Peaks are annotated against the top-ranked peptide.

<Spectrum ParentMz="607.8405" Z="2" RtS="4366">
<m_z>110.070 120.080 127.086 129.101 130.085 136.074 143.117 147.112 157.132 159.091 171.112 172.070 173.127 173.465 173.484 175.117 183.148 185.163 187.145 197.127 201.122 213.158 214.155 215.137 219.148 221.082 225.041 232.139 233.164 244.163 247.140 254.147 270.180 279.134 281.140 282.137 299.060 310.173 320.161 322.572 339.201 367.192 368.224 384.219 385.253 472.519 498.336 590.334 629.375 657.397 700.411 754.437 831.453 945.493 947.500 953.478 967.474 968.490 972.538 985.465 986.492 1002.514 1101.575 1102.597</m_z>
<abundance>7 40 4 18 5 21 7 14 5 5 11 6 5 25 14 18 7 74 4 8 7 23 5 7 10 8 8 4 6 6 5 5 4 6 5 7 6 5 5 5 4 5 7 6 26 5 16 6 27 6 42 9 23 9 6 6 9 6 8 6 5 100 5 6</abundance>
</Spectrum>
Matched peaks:
y(1) +R 175.12
y(3) +PL 385.25
y(4) +L 498.34
y(5) +M 629.38
y(6) +A 700.41
y(7) +M 831.45
y(8) +N 945.49
y(9) +G 1002.51
y(10) +V 1101.58
b(2) +LV 213.16
b(3) +G 270.18
b(4) +N 384.22
y(3)-NH3 368.22
b(4)-NH3 367.19
a(2) 185.16
int GN 172.07
Best hit: LVGNMAMLPLR 99%
Modifications: none
Molecular formula: C53H95N15O13S2
Calculated mass: 1213.6675 Da
Share of listed intensity explained: 50%
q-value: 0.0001
Taxon: Labeo rohita
Precursor neutral mass: 1213.666 Da
Order not fixed by the main ion series: P9-L10

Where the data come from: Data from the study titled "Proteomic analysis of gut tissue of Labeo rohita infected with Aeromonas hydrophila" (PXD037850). In terms of species, the sample is from Labeo rohita. Experimental condition: material: intestine tissue; treatment: vehicle (PBS injection); time: 48 hours post infection. The proteins were cleaved with trypsin. Instrument = Orbitrap Fusion; fragmentation = HCD.